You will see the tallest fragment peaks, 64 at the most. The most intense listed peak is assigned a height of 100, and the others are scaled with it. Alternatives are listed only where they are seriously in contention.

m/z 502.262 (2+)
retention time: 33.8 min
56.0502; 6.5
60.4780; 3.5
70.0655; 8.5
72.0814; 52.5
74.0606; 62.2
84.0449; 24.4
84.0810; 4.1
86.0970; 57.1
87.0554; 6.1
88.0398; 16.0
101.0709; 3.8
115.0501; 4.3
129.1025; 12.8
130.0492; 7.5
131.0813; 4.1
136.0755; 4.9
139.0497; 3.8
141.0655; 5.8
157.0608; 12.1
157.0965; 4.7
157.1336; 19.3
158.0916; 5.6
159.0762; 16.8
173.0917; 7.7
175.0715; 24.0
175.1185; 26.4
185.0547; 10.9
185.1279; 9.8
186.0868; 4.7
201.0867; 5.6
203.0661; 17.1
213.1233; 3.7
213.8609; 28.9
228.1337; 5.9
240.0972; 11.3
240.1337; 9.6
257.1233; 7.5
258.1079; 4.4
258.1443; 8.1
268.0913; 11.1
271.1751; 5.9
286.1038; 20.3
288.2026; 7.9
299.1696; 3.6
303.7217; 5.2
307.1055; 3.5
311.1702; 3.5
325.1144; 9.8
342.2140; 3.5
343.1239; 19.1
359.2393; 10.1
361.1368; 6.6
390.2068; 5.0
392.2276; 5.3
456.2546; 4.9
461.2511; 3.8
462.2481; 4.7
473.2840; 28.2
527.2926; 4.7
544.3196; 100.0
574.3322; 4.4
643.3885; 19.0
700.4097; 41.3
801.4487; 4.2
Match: DSTGVANALR
Chance of being right: 99%
Modified residues: none; Theoretical neutral mass: 1002.5094 Da; Intensity explained: 77%; Bond coverage: 8 of 9; Protein match: Exopolysaccharide export protein/domain GumC/Wzc1 (GumC) (R53137_KAKDMLNK_00104, A0ABN9YNG7); Taxon: Fructobacillus tropaeoli; Precursor neutral mass: 1002.509 Da
Ions assigned:
mz,ion
175.1185,y1
288.2026,y2
359.2393,y3
473.2840,y4
544.3196,y5
643.3885,y6
700.4097,y7
203.0661,b2
361.1368,b4
158.0916,y1-17
271.1751,y2-17
342.2140,y3-17
456.2546,y4-17
527.2926,y5-17
392.2276,y8-18^2+
185.0547,b2-18
286.1038,b3-18
343.1239,b4-18
88.0398,a1
175.0715,a2
129.1025,GV-28 internal
131.0813,TG-28 internal
141.0655,TG-18 internal
157.0965,GV internal
157.1336,AL-28 internal
159.0762,TG internal
185.1279,AL internal
186.0868,AN internal
228.1337,GVA internal
240.1337,TGV-18 internal
257.1233,ANA internal
258.1443,TGV internal
299.1696,NAL internal
72.0814,imm(V)
74.0606,imm(T)
86.0970,imm(L/I)
87.0554,imm(N)

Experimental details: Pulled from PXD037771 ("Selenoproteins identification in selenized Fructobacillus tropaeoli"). Material from Fructobacillus tropaeoli was analysed. Peptides were produced with trypsin as the protease. Data were collected with HCD fragmentation on Q Exactive HF.